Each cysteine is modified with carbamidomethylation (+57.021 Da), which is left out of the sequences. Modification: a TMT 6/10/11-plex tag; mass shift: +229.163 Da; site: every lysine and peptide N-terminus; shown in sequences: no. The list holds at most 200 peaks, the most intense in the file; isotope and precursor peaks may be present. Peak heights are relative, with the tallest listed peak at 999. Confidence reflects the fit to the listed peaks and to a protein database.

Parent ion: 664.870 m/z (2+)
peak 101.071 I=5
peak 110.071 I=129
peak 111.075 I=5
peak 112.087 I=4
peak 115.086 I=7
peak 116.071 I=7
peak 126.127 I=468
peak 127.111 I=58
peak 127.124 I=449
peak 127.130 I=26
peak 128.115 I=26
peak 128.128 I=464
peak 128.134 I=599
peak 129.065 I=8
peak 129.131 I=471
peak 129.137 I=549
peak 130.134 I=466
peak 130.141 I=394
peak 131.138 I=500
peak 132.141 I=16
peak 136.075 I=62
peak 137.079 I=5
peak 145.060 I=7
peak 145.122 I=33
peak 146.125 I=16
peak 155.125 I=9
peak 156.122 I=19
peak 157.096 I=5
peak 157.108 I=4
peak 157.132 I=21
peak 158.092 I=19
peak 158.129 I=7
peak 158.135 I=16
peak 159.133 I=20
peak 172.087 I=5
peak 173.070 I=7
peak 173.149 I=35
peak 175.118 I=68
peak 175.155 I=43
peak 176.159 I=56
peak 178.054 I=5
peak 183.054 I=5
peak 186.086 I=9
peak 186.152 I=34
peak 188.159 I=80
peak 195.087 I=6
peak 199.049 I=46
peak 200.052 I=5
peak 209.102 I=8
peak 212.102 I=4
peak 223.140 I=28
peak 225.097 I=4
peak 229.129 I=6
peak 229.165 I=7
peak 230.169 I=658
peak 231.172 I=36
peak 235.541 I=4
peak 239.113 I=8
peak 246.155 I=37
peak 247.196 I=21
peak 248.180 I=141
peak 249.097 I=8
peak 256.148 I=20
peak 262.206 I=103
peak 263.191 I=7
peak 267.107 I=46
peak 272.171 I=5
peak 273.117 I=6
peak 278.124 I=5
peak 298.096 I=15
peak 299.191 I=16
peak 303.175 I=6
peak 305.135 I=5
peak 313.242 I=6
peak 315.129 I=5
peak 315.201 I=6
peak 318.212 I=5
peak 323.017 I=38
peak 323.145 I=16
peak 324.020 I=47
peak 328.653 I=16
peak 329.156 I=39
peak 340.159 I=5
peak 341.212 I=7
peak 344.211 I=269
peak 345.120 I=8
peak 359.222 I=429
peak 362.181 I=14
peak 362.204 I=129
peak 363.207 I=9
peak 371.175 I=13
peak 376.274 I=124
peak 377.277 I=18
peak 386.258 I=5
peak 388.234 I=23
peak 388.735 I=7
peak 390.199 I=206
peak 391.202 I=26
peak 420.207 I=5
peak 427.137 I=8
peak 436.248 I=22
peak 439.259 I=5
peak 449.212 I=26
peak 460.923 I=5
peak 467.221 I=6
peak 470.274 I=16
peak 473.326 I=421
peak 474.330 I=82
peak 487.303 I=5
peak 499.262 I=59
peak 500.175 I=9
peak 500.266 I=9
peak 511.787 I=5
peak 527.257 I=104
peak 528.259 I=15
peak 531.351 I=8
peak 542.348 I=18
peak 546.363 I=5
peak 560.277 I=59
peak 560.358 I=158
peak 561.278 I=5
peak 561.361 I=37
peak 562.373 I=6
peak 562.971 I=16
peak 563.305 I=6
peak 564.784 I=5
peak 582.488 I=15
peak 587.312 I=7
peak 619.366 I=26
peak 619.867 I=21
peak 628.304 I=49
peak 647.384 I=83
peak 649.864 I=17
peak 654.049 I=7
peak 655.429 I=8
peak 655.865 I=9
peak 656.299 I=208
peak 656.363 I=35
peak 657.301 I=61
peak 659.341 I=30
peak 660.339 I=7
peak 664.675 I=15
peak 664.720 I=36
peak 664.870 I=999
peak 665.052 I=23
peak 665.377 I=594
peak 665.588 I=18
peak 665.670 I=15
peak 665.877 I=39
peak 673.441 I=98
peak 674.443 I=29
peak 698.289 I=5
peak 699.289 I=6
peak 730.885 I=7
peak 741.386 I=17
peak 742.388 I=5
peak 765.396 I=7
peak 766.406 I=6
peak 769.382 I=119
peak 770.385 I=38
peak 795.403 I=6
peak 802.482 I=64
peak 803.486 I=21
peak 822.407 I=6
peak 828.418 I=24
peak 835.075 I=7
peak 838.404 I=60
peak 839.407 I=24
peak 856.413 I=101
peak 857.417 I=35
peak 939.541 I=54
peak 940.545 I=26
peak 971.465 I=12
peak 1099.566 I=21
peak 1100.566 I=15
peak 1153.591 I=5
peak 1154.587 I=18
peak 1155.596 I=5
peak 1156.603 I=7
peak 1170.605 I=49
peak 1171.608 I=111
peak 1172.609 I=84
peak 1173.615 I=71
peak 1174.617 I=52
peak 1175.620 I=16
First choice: CHELSPK - 0.99
Formula: C52[13C]8H99N13[15N]2O16S
Share of listed intensity explained: 75%
Bond coverage: 6 of 6
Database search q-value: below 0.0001
Species: Mus musculus
Interpreted peaks: 110.071: Imm-H, 111.075: Imm-H 13C, 126.127: reporter ion, 127.124: reporter ion, 127.130: reporter ion, 128.128: reporter ion, 128.134: reporter ion, 129.131: reporter ion, 129.137: reporter ion, 130.134: reporter ion, 130.141: reporter ion, 131.138: reporter ion, 132.141: reporter ion 13C, 230.169: whole tag, 231.172: whole tag 13C, 239.113: int HE-CO, 249.097: int HE-H2O, 267.107: int HE, 362.204: a1, 363.207: a1 13C, 376.274: y1, 377.277: y1 13C, 390.199: b1, 391.202: b1 13C, 467.221: int HELS, 470.274: y6++, 473.326: y2, 474.330: y2 13C, 499.262: a2, 500.266: a2 13C, 527.257: b2, 528.259: b2 13C, 542.348: y3-H2O, 560.358: y3, 561.361: y3 13C, 628.304: a3, 655.429: y4-H2O, 655.865: prec-H2O++, 656.299: b3, 656.363: prec-NH3++, 657.301: b3 13C, 664.870: prec++, 665.377: prec++ 13C, 665.877: prec++ 13C2, 673.441: y4, 674.443: y4 13C, 741.386: a4, 742.388: a4 13C, 769.382: b4, 770.385: b4 13C, 802.482: y5, 803.486: y5 13C, 828.418: a5, 838.404: b5-H2O, 839.407: b5-H2O 13C, 856.413: b5, 857.417: b5 13C, 939.541: y6, 940.545: y6 13C

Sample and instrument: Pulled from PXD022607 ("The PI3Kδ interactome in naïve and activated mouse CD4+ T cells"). Material from Mus musculus was analysed. The sample: material: CD4+ T cell blasts; extract: streptavidin affinity purification; mixed: p110δ-AviTag vs control pull-down, unstimulated vs TCR-stimulated. Proteins were proteolysed with trypsin. Tandem mass spectra were obtained on Q Exactive Plus by means of HCD fragmentation.